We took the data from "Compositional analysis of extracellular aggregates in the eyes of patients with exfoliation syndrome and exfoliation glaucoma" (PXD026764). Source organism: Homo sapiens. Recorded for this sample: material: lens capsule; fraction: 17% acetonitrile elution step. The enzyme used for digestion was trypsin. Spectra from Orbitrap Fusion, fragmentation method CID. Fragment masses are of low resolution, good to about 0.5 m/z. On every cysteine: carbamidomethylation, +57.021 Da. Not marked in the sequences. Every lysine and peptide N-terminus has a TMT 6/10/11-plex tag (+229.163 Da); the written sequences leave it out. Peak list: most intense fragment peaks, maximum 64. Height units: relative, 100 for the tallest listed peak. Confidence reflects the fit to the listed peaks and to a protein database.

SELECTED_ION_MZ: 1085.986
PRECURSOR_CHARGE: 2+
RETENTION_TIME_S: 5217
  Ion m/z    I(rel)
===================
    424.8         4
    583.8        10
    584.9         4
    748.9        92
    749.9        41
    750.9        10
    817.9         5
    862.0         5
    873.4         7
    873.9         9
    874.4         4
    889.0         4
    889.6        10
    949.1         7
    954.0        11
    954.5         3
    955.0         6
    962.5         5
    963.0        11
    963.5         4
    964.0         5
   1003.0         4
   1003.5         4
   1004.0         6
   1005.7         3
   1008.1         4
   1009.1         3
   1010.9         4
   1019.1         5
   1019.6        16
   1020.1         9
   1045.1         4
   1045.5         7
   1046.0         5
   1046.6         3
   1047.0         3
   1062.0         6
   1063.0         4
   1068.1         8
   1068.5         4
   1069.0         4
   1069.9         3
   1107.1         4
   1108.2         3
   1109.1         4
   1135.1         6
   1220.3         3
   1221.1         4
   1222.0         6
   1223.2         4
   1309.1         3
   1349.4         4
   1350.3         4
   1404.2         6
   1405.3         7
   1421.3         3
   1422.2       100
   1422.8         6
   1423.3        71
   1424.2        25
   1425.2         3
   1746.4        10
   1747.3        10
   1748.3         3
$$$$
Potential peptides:
1. ACEDIDECSLPNICVF, probability 0.45
2. something unlisted, probability 0.55
Peaks accounted for:
- 424.8: y3
- 748.9: y6
- 862.0: y7
- 949.1: y8
- 1109.1: y9
- 1062.0: b7
- 1222.0: b8
- 1309.1: b9
- 1422.2: b10
- 1746.4: b13
- 1220.3: y10-H2O
- 1221.1: y10-NH3
- 1404.2: b10-H2O
- 749.9: y6 M+1
- 1063.0: b7 M+1
- 1223.2: b8 M+1
- 1747.3: b13 M+1